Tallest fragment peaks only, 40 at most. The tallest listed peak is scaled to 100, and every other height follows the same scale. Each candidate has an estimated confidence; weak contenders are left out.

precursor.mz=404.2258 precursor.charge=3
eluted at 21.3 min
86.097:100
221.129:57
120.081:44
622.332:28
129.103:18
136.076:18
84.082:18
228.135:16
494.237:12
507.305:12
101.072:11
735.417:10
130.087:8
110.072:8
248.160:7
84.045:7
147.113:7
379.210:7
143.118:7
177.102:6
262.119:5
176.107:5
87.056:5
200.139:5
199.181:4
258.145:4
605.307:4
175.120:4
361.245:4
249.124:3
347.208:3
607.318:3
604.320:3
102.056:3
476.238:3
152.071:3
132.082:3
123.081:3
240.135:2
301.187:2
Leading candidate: TFGGIIN[Deamidated]GFRK - firm
Modifications: deamidation on N7
Molecular formula: C56H87N15O15
Monoisotopic mass: 1209.6506 Da
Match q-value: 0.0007
Organism: Nitrospira moscoviensis
Precursor neutral mass: 1209.656 Da
Interpreted peaks: 147.113 is y1+ +K, 507.305 is y4+ +GFR, 622.332 is y5+ +N[Deamidated], 735.417 is y6+ +I, 249.124 is b2+ +TF, 129.103 is y1-H2O+, 130.087 is y1-NH3+, 605.307 is y5-NH3+, 221.129 is a2+, 228.135 is internal-GGI, 262.119 is internal-FGG, 84.082 is immonium K-NH3, 86.097 is immonium L/I, 120.081 is immonium F

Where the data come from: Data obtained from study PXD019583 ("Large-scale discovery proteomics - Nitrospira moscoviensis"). Sample: Nitrospira moscoviensis. Sample conditions: strain: M-1; genome: NZ_CP011801.1; material: cells; medium: NOB mineral salts medium with nitrite; setting: membrane bioreactor, steady state; extract: membrane protein fraction (DDM solubilised). Digestion was done with trypsin. Mass spectrometer used: Q Exactive.